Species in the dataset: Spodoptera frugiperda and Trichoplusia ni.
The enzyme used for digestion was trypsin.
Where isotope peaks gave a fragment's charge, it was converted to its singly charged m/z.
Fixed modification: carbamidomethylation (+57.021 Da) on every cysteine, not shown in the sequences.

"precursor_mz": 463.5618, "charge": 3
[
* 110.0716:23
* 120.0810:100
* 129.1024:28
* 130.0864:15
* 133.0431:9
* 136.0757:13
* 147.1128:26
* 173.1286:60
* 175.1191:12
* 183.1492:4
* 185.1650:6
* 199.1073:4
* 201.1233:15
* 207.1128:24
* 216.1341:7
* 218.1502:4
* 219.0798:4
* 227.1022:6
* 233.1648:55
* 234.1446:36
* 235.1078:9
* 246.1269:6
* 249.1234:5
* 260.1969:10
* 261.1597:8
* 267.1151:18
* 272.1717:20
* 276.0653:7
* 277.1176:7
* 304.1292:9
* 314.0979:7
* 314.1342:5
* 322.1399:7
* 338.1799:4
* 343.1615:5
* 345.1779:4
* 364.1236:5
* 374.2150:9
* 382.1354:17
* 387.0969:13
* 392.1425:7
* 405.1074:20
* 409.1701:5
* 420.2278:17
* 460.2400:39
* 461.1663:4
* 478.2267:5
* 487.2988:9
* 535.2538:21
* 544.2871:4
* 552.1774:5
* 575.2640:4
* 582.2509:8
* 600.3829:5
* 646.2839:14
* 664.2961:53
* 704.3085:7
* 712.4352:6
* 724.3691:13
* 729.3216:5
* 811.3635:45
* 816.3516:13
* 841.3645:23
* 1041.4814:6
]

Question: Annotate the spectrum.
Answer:
mz,ion
147.1128,y_1 +K
234.1446,y_2 +S
460.2400,y_4 +PE
575.2640,y_5 +D
704.3085,y_6 +E
841.3645,y_7 +H
1041.4814,y_9 +SL
201.1233,b_2 +IS
129.1024,y_1-H2O
130.0864,y_1-NH3
216.1341,y_2-H2O
345.1779,y_3-H2O
173.1286,a_2
304.1292,SFS-H2O internal
314.1342,PES internal
322.1399,SFS internal
338.1799,SLH internal
364.1236,HED-H2O internal
382.1354,HED internal
110.0716,immonium H
120.0810,immonium F

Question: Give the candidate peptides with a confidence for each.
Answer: ISFSLHEDPESK
P(correct): 99%

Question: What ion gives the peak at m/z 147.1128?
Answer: m/z 147.1128 = y_1; the last residue (K), charge 1+.

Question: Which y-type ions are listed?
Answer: y1, y2, y4, y5, y6, y7 and y9.

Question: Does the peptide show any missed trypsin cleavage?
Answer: Missed cleavages: none.

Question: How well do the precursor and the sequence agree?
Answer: +1.2 ppm, based on a calculated m/z of 463.5613.